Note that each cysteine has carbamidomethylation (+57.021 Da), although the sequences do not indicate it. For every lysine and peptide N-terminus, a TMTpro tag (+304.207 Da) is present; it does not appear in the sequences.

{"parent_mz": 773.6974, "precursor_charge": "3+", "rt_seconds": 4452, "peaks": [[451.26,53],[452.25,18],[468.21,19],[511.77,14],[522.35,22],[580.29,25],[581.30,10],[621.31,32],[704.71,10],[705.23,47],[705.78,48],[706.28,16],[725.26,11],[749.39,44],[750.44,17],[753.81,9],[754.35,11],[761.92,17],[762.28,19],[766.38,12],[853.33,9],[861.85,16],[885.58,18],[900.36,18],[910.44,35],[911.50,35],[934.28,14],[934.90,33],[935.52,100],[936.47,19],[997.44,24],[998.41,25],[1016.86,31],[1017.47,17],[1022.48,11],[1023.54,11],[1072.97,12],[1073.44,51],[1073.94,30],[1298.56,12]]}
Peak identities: 451.26 (y3 +YIR), 580.29 (y4 +E), 766.38 (y5 +W), 853.33 (y6 +S), 910.44 (y7 +G), 997.44 (y8 +S), 522.35 (b2 +CG), 621.31 (b3 +V), 749.39 (b4 +Q), 935.52 (b5 +W), 468.21 (b5(2+)), 1022.48 (b6 +S), 511.77 (b6(2+)), 705.78 (b10(2+)), 934.90 (b14(2+)), 1016.86 (b15(2+) +Y), 1073.44 (b16(2+) +I), 452.25 (y3 M+1), 581.30 (y4 M+1), 750.44 (b4 M+1), 936.47 (b5 M+1)
Suggested sequence: CGVQWSGDQSGSWEYIR
Confidence: 99%
Modified residues: only the fixed ones | Elemental formula: C95[13C]7H148N26[15N]2O32S | Matched intensity: 64% | Bond coverage: 13 of 16 | Neutral mass: 2318.070 Da | Order not fixed by the main ion series: C1-G2, G7-Q9

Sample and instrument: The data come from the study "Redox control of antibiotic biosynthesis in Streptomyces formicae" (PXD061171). Material from Streptomyces formicae was analysed. Sample details: material: whole-cell biomass; medium: SFM agar; time: 5 days growth. Protein cleavage by trypsin. Acquired on Orbitrap Eclipse with CID. Fragment tolerance: 0.5 m/z.